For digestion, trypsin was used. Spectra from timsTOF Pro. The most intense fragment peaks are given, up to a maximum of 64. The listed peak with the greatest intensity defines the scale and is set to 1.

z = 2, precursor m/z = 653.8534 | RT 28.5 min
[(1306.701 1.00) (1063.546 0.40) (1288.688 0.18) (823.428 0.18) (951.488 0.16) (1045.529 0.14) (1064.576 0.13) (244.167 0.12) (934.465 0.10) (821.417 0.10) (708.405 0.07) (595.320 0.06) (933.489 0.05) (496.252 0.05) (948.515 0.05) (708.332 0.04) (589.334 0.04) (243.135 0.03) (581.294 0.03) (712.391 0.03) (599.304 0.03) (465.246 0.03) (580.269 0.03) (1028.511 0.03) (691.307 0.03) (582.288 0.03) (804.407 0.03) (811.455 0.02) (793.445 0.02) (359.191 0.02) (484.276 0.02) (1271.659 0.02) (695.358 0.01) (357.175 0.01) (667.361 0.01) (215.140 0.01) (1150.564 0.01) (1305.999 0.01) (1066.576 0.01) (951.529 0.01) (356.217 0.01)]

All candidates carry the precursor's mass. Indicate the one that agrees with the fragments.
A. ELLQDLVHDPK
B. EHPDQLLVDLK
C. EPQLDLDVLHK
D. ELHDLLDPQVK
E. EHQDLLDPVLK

A fits best. Matched b and y ions by option: 17 for A, 1 for B, 1 for C, 3 for D and 1 for E.

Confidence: very strong, 99%
Peaks accounted for:
y2 +PK	244.167
y3 +D	359.191
y4 +H	496.252
y5 +V	595.320
y6 +L	708.405
y7 +D	823.428
y8 +Q	951.488
y9 +L	1064.576
y10^2+ +L	589.334
b2 +EL	243.135
b3 +L	356.217
b4 +Q	484.276
b5 +D	599.304
b6 +L	712.391
b7 +V	811.455
b8 +H	948.515
b9 +D	1063.546
y8-H2O	933.489
y8-NH3	934.465
b5-H2O	581.294
b6-NH3	695.358
b7-H2O	793.445
b9-H2O	1045.529
a2	215.140
p	1306.701
int. LQD	357.175
int. DLVH	465.246